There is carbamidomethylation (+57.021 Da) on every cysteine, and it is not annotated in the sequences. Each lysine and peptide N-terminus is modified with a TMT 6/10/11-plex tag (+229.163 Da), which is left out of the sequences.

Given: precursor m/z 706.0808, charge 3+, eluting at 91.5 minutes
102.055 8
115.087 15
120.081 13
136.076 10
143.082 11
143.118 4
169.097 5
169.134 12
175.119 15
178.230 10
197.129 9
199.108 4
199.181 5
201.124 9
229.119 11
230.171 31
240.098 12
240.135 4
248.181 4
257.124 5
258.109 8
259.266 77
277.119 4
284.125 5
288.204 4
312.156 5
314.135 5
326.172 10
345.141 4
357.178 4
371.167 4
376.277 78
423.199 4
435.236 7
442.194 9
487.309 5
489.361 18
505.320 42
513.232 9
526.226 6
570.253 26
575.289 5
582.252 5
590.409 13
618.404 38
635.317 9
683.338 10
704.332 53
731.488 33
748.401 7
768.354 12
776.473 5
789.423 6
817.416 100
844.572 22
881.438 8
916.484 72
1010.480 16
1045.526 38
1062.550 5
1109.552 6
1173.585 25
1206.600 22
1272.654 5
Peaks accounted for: y1 +K 376.28; y2 +E 505.32; y3 +I 618.40; y4 +L 731.49; y5 +I 844.57; b3 +ESE 575.29; b4 +E 704.33; b5 +L 817.42; b6 +V 916.48; b7 +E 1045.53; b8 +Q 1173.59; b9 +V 1272.65; y2-H2O 487.31; a5 789.42; VE-CO internal 201.12; VE internal 229.12; EQ-H2O internal 240.10; EQ internal 258.11; VEQ internal 357.18; imm E 102.06; intact tag 230.17
Candidates:
1) ESEELVEQVILIEK	0.90
Modified residues: only the fixed ones; Mass error: +5.9 ppm; Bond coverage: 11 of 13; Protein's organism: Bacillus subtilis

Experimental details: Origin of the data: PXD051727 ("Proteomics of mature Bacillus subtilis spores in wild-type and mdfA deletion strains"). The biological source of the sample is Bacillus subtilis PY79. Sample details: strain: PY79; material: mature spores; extract: high pH reversed-phase peptide fraction; fraction: 1. Peptides were generated by digestion with trypsin. Instrument: Orbitrap Fusion.